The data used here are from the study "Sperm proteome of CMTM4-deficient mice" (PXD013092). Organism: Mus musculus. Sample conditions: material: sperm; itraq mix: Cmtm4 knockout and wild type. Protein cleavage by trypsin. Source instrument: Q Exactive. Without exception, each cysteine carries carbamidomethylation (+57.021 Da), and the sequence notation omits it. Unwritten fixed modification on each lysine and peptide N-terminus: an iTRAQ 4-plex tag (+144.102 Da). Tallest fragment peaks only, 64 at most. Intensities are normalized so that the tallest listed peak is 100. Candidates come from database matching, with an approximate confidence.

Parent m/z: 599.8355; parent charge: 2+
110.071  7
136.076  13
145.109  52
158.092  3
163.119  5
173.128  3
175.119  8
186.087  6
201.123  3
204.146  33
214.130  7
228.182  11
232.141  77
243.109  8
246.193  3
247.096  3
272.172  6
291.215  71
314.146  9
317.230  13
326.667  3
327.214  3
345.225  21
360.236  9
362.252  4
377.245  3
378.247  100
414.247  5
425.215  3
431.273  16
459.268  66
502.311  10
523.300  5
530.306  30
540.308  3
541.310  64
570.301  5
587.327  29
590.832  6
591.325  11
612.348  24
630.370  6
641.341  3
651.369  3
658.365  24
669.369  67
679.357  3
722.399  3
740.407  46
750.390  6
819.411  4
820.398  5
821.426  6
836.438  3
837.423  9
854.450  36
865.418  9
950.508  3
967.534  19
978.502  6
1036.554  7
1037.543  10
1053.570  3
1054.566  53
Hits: {"SLNAGAYSK": "99%"}
Modified residues: only the fixed ones
Chemical formula: C47[13C]6H87N13[15N]2O16
Error: -2.7 ppm
From protein: Palmitoyl-protein thioesterase 1 (Ppt1, O88531)
Location: 166-174
Organism: Mus musculus
Peak assignments:
* 136.076 = imm(Y)
* 145.109 = intact tag
* 158.092 = NA-CO internal
* 186.087 = NA internal
* 204.146 = a1
* 232.141 = b1
* 243.109 = NAG internal
* 291.215 = y1
* 314.146 = NAGA internal
* 317.230 = a2
* 327.214 = b2-H2O
* 345.225 = b2
* 360.236 = y2-H2O
* 378.247 = y2
* 431.273 = a3
* 459.268 = b3
* 502.311 = a4
* 523.300 = y3-H2O
* 530.306 = b4
* 541.310 = y3
* 570.301 = b5-NH3
* 587.327 = b5
* 590.832 = precursor-H2O²⁺
* 591.325 = precursor-NH3²⁺
* 612.348 = y4
* 630.370 = a6
* 641.341 = b6-NH3
* 658.365 = b6
* 669.369 = y5
* 722.399 = y6-H2O
* 740.407 = y6
* 821.426 = b7
* 836.438 = y7-H2O
* 837.423 = y7-NH3
* 854.450 = y7
* 950.508 = y8-NH3
* 967.534 = y8